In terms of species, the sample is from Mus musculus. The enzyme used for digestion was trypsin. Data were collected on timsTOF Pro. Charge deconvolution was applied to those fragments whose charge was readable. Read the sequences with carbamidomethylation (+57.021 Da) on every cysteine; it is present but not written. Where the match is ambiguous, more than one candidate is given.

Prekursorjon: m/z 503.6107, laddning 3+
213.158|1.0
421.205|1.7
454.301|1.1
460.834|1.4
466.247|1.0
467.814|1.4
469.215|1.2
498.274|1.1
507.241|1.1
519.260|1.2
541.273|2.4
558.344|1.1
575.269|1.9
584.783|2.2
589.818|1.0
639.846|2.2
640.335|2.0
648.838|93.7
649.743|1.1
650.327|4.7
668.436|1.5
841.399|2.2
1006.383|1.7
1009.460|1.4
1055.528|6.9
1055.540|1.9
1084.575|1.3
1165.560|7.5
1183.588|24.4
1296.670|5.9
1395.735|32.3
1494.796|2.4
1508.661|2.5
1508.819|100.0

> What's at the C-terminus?
It is histidine (H).

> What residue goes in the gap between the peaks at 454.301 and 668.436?
The spacing of 214.135 matches lysine (K) with hydroxyisobutyrylation, whose residue mass is 214.132.

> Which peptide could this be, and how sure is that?
IVLQK(hib)YHTINGH (probable)

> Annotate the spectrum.
y5 541.273
y7 841.399
y7 2+ 421.205
y8 1055.528
y9 1183.588
y10 1296.670
y10 2+ 648.838
y11 1395.735
b2 213.158
b4 454.301
b5 668.436
y8-H2O 2+ 519.260
parent 1508.819